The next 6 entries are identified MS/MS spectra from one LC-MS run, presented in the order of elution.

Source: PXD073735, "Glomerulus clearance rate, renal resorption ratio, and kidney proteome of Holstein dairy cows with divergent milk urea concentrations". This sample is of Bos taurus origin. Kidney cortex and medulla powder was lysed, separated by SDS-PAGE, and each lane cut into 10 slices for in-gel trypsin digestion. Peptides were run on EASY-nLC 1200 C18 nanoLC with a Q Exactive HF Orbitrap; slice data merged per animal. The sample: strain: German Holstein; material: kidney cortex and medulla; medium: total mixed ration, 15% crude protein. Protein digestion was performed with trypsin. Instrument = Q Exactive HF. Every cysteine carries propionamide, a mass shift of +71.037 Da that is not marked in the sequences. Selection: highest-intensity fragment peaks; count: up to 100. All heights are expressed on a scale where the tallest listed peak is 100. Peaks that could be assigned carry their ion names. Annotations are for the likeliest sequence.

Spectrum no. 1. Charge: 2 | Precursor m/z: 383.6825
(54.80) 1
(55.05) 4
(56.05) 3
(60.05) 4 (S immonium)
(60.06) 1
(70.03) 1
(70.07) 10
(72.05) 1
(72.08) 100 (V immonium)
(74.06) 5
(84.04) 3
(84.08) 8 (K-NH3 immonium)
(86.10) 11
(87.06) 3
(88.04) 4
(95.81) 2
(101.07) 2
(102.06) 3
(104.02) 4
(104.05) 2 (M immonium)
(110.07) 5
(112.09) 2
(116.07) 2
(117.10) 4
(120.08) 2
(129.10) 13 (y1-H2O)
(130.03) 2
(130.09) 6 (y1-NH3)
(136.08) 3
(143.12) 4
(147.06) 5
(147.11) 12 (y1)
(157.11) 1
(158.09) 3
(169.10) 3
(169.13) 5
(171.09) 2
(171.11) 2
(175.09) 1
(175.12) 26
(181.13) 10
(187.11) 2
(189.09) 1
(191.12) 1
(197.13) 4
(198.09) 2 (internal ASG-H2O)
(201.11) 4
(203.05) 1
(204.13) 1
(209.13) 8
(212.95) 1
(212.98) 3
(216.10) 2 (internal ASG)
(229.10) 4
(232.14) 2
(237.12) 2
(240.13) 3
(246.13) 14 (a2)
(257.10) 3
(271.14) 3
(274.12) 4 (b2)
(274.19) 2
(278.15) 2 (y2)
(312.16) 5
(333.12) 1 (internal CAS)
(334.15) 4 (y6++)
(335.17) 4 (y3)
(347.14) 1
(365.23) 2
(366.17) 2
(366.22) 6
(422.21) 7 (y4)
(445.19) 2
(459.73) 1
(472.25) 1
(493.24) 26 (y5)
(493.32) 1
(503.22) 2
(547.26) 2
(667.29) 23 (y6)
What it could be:
#1 VCASGMK (prob. 99%)
Mods: only the fixed ones; Bond coverage: 6 of 6; Protein's organism: Bos taurus

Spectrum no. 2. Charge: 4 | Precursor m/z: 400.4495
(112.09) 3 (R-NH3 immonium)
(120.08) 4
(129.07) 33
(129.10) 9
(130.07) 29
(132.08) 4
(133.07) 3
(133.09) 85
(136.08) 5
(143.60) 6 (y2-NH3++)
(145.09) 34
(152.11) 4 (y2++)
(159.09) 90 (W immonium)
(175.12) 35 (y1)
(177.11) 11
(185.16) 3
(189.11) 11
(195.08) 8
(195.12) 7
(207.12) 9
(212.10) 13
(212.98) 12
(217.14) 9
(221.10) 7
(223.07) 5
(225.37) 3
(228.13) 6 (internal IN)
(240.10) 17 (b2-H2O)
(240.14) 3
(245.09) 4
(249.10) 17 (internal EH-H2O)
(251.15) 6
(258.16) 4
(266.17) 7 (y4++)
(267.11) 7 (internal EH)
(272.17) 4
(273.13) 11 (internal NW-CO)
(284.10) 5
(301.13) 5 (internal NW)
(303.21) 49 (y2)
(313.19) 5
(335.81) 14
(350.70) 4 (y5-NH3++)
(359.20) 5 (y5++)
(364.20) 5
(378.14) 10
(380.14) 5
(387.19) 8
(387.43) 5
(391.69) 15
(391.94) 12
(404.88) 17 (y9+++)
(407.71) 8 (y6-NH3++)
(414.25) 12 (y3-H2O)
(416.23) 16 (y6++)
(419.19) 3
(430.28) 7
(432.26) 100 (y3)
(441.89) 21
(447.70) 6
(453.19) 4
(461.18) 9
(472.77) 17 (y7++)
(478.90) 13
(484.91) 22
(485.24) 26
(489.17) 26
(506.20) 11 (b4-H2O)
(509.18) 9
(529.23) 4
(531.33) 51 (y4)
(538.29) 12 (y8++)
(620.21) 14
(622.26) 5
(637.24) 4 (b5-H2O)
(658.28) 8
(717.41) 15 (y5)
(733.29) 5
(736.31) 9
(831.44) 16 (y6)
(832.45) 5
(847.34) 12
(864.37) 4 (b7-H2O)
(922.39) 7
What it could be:
#1 EQEHMINWVEKR (prob. 99%)
Mods: none; Bond coverage: 9 of 11; Protein's organism: Bos taurus

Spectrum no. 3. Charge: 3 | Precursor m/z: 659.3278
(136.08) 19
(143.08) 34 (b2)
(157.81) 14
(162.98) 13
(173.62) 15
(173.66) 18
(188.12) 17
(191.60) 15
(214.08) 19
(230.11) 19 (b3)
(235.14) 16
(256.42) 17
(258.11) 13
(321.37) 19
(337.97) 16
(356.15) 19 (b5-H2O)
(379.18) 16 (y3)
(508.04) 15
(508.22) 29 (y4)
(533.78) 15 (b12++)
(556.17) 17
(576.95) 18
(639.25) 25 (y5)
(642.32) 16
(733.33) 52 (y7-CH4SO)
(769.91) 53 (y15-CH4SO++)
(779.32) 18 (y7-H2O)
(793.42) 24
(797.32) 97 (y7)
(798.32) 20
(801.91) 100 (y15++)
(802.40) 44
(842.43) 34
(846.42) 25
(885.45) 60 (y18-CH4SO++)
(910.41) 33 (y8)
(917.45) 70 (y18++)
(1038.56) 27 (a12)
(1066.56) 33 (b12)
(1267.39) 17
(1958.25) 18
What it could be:
#1 AASGSPARPATVLGTMEM[+15.9949]GR (prob. 90%)
Mods: oxidation on M18; Bond coverage: 8 of 19; Protein's organism: Bos taurus

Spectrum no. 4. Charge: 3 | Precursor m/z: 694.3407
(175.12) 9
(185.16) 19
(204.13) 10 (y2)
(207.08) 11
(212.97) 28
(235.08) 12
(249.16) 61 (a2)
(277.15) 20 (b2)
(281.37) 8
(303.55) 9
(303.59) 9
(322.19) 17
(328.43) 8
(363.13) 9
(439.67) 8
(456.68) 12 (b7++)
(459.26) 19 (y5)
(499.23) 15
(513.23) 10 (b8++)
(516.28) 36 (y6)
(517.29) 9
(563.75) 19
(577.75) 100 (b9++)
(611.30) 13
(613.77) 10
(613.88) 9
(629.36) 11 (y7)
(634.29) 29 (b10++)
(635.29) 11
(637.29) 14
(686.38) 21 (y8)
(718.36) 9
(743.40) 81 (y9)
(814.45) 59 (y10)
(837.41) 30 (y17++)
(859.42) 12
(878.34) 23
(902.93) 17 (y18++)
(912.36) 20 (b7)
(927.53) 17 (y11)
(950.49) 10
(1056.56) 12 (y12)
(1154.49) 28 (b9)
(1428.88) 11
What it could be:
#1 YIMDHHDIEIAGGLGPSAGK (prob. 99%)
Mods: none; Bond coverage: 12 of 19; Protein's organism: Bos taurus

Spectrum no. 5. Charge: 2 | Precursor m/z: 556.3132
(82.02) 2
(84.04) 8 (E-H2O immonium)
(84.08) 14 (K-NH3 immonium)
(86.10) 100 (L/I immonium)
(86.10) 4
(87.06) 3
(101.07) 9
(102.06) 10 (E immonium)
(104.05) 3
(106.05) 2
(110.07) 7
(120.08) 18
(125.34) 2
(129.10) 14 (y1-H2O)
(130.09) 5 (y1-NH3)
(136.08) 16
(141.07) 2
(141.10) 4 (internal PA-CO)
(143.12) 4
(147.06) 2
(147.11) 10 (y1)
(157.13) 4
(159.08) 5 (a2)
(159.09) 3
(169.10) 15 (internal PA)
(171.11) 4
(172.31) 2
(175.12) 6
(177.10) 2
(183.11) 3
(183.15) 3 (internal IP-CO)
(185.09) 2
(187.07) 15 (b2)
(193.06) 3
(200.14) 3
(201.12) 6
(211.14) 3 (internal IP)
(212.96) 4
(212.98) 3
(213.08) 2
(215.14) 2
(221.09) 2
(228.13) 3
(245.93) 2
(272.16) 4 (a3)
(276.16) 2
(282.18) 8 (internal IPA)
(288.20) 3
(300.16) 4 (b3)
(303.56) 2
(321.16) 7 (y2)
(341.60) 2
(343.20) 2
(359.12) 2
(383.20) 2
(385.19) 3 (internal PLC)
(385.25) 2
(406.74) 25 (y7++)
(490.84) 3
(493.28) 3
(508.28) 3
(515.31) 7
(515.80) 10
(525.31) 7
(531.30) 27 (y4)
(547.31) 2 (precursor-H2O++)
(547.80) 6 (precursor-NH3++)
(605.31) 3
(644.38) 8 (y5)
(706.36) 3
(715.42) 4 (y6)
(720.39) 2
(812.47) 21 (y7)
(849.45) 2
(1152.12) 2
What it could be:
#1 GEIPALPLCK (prob. 99%)
Mods: only the fixed ones; Bond coverage: 7 of 9; Protein's organism: Bos taurus

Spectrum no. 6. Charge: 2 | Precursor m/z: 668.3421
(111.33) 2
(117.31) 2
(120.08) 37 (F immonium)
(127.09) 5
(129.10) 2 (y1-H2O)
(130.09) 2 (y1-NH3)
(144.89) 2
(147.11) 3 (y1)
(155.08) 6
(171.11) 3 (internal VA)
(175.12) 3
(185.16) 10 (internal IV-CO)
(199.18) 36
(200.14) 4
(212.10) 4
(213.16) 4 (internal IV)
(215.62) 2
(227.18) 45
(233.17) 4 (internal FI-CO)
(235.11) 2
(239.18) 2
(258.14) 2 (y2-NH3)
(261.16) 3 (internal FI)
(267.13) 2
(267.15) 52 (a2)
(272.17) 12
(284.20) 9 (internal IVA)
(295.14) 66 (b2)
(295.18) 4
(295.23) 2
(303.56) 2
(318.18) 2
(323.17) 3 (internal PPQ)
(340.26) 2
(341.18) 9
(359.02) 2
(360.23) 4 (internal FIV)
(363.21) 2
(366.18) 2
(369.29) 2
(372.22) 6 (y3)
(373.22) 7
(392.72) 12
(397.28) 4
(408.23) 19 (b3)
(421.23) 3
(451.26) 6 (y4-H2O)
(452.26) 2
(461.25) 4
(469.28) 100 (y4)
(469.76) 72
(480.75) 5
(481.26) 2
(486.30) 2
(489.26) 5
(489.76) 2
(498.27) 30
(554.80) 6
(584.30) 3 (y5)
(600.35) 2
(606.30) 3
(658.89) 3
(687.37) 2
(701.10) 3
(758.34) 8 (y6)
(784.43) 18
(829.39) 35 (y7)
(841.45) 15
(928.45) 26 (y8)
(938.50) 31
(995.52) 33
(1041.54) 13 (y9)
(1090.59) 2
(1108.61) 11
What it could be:
#1 FFIVACDPPQK (prob. 99%)
Mods: only the fixed ones; Bond coverage: 8 of 10; Protein's organism: Bos taurus
Likely interfering peptide: LLLGPGPSNLTPR/2 at m/z 667.89, with y1 175.12, b2 227.18, y2 272.17, b3 340.26, y3 373.22, b4 397.28, y4 486.30, y5 600.35, y7 784.43, y8 841.45, y9 938.50, y10 995.52, y11 1108.61